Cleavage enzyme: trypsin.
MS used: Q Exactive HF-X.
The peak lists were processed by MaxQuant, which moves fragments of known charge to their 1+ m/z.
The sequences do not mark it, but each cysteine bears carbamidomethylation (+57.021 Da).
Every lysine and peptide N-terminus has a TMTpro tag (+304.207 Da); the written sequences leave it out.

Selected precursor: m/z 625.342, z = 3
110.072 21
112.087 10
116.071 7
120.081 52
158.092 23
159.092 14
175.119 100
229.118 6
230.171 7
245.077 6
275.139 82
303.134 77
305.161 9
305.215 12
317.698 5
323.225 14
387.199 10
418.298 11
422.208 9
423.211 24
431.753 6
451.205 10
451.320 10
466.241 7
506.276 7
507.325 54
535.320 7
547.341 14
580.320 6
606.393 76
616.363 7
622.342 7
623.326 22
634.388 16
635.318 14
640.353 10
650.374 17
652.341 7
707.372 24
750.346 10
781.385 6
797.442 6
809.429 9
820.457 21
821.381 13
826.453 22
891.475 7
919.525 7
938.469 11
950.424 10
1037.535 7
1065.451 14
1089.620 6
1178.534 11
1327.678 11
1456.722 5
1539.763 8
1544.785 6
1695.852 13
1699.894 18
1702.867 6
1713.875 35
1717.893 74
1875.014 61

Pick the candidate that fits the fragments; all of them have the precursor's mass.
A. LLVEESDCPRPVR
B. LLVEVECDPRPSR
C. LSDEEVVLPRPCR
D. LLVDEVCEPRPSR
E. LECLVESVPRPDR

E

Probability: 99%
Annotated peaks: 112.087 -> immonium R-NH3 | 158.092 -> y1-NH3 | 175.119 -> y1 | 305.215 -> whole tag | 387.199 -> y3 | 418.298 -> b1 | 466.241 -> int. PRPD | 547.341 -> b2 | 622.342 -> y5-H2O | 623.326 -> y5-NH3 | 640.353 -> y5 | 707.372 -> b3 | 809.429 -> y7-NH3 | 820.457 -> b4 | 826.453 -> y7 | 919.525 -> b5 | 938.469 -> y8-NH3 | 1037.535 -> y9-NH3 | 1327.678 -> y11 | 1456.722 -> y12 | 1699.894 -> b12